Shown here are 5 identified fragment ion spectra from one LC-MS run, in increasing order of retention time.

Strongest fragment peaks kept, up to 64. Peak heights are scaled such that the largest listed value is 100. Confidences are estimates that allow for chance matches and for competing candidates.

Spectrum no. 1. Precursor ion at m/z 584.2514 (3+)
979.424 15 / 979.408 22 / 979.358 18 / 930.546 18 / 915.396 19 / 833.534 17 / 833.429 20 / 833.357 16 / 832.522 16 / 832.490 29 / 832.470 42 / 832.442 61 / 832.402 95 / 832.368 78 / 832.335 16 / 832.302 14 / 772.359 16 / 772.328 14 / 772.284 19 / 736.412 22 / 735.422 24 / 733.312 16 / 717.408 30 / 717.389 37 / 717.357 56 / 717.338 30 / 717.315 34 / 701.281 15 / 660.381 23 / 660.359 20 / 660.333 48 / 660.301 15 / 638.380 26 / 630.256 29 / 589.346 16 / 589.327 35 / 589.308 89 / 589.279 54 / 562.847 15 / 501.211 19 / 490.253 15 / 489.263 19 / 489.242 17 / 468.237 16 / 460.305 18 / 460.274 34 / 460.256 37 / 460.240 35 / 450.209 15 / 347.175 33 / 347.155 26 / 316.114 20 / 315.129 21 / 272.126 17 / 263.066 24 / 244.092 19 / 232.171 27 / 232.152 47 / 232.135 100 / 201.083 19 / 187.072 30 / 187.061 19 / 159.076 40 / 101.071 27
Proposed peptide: DAQDAEAAM[Oxidation]DGAELDGR
Estimated probability: 0.99
Labelled peaks:
979.424 15 "n/a" / 979.408 22 "y9" / 979.358 18 "n/a" / 930.546 18 "n/a" / 915.396 19 "n/a" / 833.534 17 "n/a" / 833.429 20 "n/a" / 833.357 16 "n/a" / 832.522 16 "n/a" / 832.490 29 "n/a" / 832.470 42 "n/a" / 832.442 61 "n/a" / 832.402 95 "n/a" / 832.368 78 "y8" / 832.335 16 "n/a" / 832.302 14 "n/a" / 772.359 16 "n/a" / 772.328 14 "b8" / 772.284 19 "n/a" / 736.412 22 "n/a" / 735.422 24 "n/a" / 733.312 16 "n/a" / 717.408 30 "n/a" / 717.389 37 "n/a" / 717.357 56 "y7" / 717.338 30 "n/a" / 717.315 34 "n/a" / 701.281 15 "b7" / 660.381 23 "n/a" / 660.359 20 "n/a" / 660.333 48 "y6" / 660.301 15 "n/a" / 638.380 26 "n/a" / 630.256 29 "b6" / 589.346 16 "n/a" / 589.327 35 "n/a" / 589.308 89 "y5" / 589.279 54 "n/a" / 562.847 15 "n/a" / 501.211 19 "b5" / 490.253 15 "n/a" / 489.263 19 "n/a" / 489.242 17 "n/a" / 468.237 16 "n/a" / 460.305 18 "n/a" / 460.274 34 "n/a" / 460.256 37 "y4" / 460.240 35 "n/a" / 450.209 15 "n/a" / 347.175 33 "y3" / 347.155 26 "n/a" / 316.114 20 "internal DAE" / 315.129 21 "b3" / 272.126 17 "internal AEA" / 263.066 24 "n/a" / 244.092 19 "internal DGA" / 232.171 27 "n/a" / 232.152 47 "n/a" / 232.135 100 "y2" / 201.083 19 "n/a" / 187.072 30 "b2" / 187.061 19 "n/a" / 159.076 40 "a2" / 101.071 27 "Q immonium"

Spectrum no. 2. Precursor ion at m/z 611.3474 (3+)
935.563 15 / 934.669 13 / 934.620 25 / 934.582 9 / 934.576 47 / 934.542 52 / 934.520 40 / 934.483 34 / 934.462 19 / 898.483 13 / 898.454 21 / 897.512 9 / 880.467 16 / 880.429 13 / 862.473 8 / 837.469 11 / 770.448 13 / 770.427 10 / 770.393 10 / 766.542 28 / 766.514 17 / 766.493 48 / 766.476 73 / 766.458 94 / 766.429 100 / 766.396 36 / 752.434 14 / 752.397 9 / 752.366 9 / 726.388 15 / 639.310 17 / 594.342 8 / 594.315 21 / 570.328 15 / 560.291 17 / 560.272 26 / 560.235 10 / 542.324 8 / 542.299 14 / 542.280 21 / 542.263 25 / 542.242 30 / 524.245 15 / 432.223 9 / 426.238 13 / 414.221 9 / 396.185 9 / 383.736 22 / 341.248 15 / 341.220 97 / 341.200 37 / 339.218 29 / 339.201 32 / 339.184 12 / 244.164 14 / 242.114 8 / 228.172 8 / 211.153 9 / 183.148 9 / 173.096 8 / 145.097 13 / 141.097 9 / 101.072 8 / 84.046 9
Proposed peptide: TATGTQPLQPAPVTQPPK
Estimated probability: 0.99
Labelled peaks:
935.563 15 "n/a" / 934.669 13 "n/a" / 934.620 25 "n/a" / 934.582 9 "n/a" / 934.576 47 "n/a" / 934.542 52 "y9" / 934.520 40 "n/a" / 934.483 34 "n/a" / 934.462 19 "n/a" / 898.483 13 "n/a" / 898.454 21 "b9" / 897.512 9 "n/a" / 880.467 16 "b9-H2O" / 880.429 13 "n/a" / 862.473 8 "n/a" / 837.469 11 "y8" / 770.448 13 "n/a" / 770.427 10 "n/a" / 770.393 10 "b8" / 766.542 28 "n/a" / 766.514 17 "n/a" / 766.493 48 "n/a" / 766.476 73 "n/a" / 766.458 94 "y7" / 766.429 100 "n/a" / 766.396 36 "n/a" / 752.434 14 "n/a" / 752.397 9 "b8-H2O" / 752.366 9 "n/a" / 726.388 15 "n/a" / 639.310 17 "b7-H2O" / 594.342 8 "n/a" / 594.315 21 "n/a" / 570.328 15 "y5" / 560.291 17 "n/a" / 560.272 26 "b6" / 560.235 10 "n/a" / 542.324 8 "n/a" / 542.299 14 "n/a" / 542.280 21 "n/a" / 542.263 25 "b6-H2O" / 542.242 30 "n/a" / 524.245 15 "n/a" / 432.223 9 "b5" / 426.238 13 "internal PVTQ" / 414.221 9 "n/a" / 396.185 9 "n/a" / 383.736 22 "y7++" / 341.248 15 "n/a" / 341.220 97 "y3" / 341.200 37 "n/a" / 339.218 29 "n/a" / 339.201 32 "internal QPL" / 339.184 12 "n/a" / 244.164 14 "y2" / 242.114 8 "n/a" / 228.172 8 "n/a" / 211.153 9 "n/a" / 183.148 9 "n/a" / 173.096 8 "b2" / 145.097 13 "a2" / 141.097 9 "n/a" / 101.072 8 "Q immonium" / 84.046 9 "Q-NH3 immonium"

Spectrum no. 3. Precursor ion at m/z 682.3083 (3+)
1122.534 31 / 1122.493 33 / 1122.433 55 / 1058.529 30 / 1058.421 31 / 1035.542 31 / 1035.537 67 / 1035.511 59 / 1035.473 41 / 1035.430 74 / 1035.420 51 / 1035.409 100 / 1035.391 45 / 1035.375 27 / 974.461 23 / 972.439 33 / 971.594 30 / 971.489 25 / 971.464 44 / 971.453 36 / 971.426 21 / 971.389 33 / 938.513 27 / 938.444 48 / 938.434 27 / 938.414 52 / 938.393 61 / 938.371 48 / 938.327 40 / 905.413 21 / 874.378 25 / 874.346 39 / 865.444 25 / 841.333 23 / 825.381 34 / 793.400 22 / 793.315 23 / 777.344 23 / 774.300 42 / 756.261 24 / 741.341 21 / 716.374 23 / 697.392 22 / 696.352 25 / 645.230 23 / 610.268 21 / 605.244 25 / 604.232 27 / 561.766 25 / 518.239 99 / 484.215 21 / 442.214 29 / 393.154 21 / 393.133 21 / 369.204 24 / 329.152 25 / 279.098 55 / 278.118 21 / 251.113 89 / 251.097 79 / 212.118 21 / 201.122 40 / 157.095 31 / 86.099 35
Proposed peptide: DYNASASTISPPSSM[Oxidation]EEDK
Estimated probability: 0.90
Labelled peaks:
1122.534 31 "n/a" / 1122.493 33 "n/a" / 1122.433 55 "y10" / 1058.529 30 "n/a" / 1058.421 31 "n/a" / 1035.542 31 "n/a" / 1035.537 67 "n/a" / 1035.511 59 "n/a" / 1035.473 41 "n/a" / 1035.430 74 "y9" / 1035.420 51 "n/a" / 1035.409 100 "n/a" / 1035.391 45 "n/a" / 1035.375 27 "n/a" / 974.461 23 "n/a" / 972.439 33 "n/a" / 971.594 30 "n/a" / 971.489 25 "n/a" / 971.464 44 "n/a" / 971.453 36 "n/a" / 971.426 21 "y9-CH4SO" / 971.389 33 "n/a" / 938.513 27 "n/a" / 938.444 48 "n/a" / 938.434 27 "n/a" / 938.414 52 "n/a" / 938.393 61 "n/a" / 938.371 48 "y8" / 938.327 40 "n/a" / 905.413 21 "b9-H2O" / 874.378 25 "y8-CH4SO" / 874.346 39 "n/a" / 865.444 25 "n/a" / 841.333 23 "y7" / 825.381 34 "n/a" / 793.400 22 "n/a" / 793.315 23 "b8-NH3" / 777.344 23 "n/a" / 774.300 42 "n/a" / 756.261 24 "n/a" / 741.341 21 "n/a" / 716.374 23 "n/a" / 697.392 22 "n/a" / 696.352 25 "n/a" / 645.230 23 "n/a" / 610.268 21 "n/a" / 605.244 25 "b6-NH3" / 604.232 27 "b6-H2O" / 561.766 25 "n/a" / 518.239 99 "y9++" / 484.215 21 "n/a" / 442.214 29 "n/a" / 393.154 21 "n/a" / 393.133 21 "b3" / 369.204 24 "n/a" / 329.152 25 "n/a" / 279.098 55 "b2" / 278.118 21 "n/a" / 251.113 89 "n/a" / 251.097 79 "a2" / 212.118 21 "n/a" / 201.122 40 "n/a" / 157.095 31 "n/a" / 86.099 35 "L/I immonium"

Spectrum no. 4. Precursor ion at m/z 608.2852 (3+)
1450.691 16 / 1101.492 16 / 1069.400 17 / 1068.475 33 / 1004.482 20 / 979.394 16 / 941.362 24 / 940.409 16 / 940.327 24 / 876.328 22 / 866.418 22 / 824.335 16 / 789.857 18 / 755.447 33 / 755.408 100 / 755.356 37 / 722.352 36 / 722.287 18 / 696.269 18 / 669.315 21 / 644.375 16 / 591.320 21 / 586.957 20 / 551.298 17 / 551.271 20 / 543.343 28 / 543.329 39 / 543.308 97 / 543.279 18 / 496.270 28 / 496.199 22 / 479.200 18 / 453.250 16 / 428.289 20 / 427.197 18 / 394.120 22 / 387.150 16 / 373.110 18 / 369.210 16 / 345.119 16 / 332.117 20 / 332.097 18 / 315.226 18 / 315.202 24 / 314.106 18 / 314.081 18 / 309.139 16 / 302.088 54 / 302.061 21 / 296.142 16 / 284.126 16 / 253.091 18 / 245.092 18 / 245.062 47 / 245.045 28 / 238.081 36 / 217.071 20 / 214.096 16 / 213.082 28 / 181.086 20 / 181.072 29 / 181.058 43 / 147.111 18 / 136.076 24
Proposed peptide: TPAPEPEPC[Carbamidomethyl]EASELPAK
Estimated probability: 0.90
Labelled peaks:
1450.691 16 "n/a" / 1101.492 16 "y10" / 1069.400 17 "n/a" / 1068.475 33 "n/a" / 1004.482 20 "y9" / 979.394 16 "b9" / 941.362 24 "n/a" / 940.409 16 "n/a" / 940.327 24 "n/a" / 876.328 22 "n/a" / 866.418 22 "n/a" / 824.335 16 "n/a" / 789.857 18 "n/a" / 755.447 33 "n/a" / 755.408 100 "n/a" / 755.356 37 "n/a" / 722.352 36 "b7" / 722.287 18 "n/a" / 696.269 18 "n/a" / 669.315 21 "n/a" / 644.375 16 "y6" / 591.320 21 "n/a" / 586.957 20 "n/a" / 551.298 17 "n/a" / 551.271 20 "y10++" / 543.343 28 "n/a" / 543.329 39 "n/a" / 543.308 97 "n/a" / 543.279 18 "n/a" / 496.270 28 "n/a" / 496.199 22 "n/a" / 479.200 18 "n/a" / 453.250 16 "n/a" / 428.289 20 "y4" / 427.197 18 "n/a" / 394.120 22 "n/a" / 387.150 16 "n/a" / 373.110 18 "n/a" / 369.210 16 "n/a" / 345.119 16 "n/a" / 332.117 20 "n/a" / 332.097 18 "n/a" / 315.226 18 "n/a" / 315.202 24 "y3" / 314.106 18 "n/a" / 314.081 18 "n/a" / 309.139 16 "n/a" / 302.088 54 "n/a" / 302.061 21 "n/a" / 296.142 16 "n/a" / 284.126 16 "n/a" / 253.091 18 "n/a" / 245.092 18 "n/a" / 245.062 47 "n/a" / 245.045 28 "n/a" / 238.081 36 "n/a" / 217.071 20 "n/a" / 214.096 16 "n/a" / 213.082 28 "n/a" / 181.086 20 "n/a" / 181.072 29 "n/a" / 181.058 43 "n/a" / 147.111 18 "y1" / 136.076 24 "n/a"

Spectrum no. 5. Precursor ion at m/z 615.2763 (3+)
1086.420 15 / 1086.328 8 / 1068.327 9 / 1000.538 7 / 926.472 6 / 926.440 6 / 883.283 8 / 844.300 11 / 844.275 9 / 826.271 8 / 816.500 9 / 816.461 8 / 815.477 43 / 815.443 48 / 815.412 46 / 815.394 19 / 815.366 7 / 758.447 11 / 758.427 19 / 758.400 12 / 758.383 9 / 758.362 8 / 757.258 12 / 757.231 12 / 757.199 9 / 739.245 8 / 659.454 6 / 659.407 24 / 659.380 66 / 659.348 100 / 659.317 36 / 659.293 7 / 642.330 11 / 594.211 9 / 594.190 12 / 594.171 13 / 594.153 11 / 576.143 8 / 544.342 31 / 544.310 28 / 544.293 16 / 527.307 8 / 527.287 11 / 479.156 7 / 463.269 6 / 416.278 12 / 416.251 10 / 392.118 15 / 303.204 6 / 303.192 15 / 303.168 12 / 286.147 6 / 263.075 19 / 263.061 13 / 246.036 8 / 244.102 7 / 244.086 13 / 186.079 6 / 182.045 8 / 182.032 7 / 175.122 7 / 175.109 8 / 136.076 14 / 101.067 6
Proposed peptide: DM[Oxidation]ESDYSGQGVDQLQR
Estimated probability: 0.99
Labelled peaks:
1086.420 15 "n/a" / 1086.328 8 "b10" / 1068.327 9 "b10-H2O" / 1000.538 7 "y9" / 926.472 6 "y8-NH3" / 926.440 6 "n/a" / 883.283 8 "b8-H2O" / 844.300 11 "n/a" / 844.275 9 "b7" / 826.271 8 "b7-H2O" / 816.500 9 "n/a" / 816.461 8 "y7 M+1" / 815.477 43 "n/a" / 815.443 48 "y7" / 815.412 46 "n/a" / 815.394 19 "n/a" / 815.366 7 "n/a" / 758.447 11 "n/a" / 758.427 19 "y6" / 758.400 12 "n/a" / 758.383 9 "n/a" / 758.362 8 "n/a" / 757.258 12 "n/a" / 757.231 12 "b6" / 757.199 9 "n/a" / 739.245 8 "b6-H2O" / 659.454 6 "n/a" / 659.407 24 "n/a" / 659.380 66 "n/a" / 659.348 100 "y5" / 659.317 36 "n/a" / 659.293 7 "n/a" / 642.330 11 "y5-NH3" / 594.211 9 "n/a" / 594.190 12 "n/a" / 594.171 13 "b5" / 594.153 11 "n/a" / 576.143 8 "b5-H2O" / 544.342 31 "n/a" / 544.310 28 "y4" / 544.293 16 "y10++" / 527.307 8 "n/a" / 527.287 11 "y4-NH3" / 479.156 7 "b4" / 463.269 6 "n/a" / 416.278 12 "n/a" / 416.251 10 "y3" / 392.118 15 "b3" / 303.204 6 "n/a" / 303.192 15 "n/a" / 303.168 12 "y2" / 286.147 6 "y2-NH3" / 263.075 19 "b2" / 263.061 13 "n/a" / 246.036 8 "n/a" / 244.102 7 "n/a" / 244.086 13 "n/a" / 186.079 6 "n/a" / 182.045 8 "n/a" / 182.032 7 "n/a" / 175.122 7 "y1" / 175.109 8 "n/a" / 136.076 14 "Y immonium" / 101.067 6 "n/a"

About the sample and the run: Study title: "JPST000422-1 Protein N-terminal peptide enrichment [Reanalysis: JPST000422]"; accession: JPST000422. Development of CHAMP, a method enriching protein N-terminal peptides by TrypN digestion followed by strong cation exchange chromatography without chemical derivatization. These runs are gradient SCX fractions of TrypN-digested HEK293T cell lysate peptides, each analysed by nanoLC-MS/MS to map where N-terminal and internal peptides elute. Conditions of this sample: run type: fraction series; organism: Homo sapiens; strain: HEK293T; material: cells; extract: TrypN digest, SCX salt gradient fractionation; fraction: SCX fraction 16. enzyme=trypsin. Note that the instrument was Orbitrap Fusion Lumos.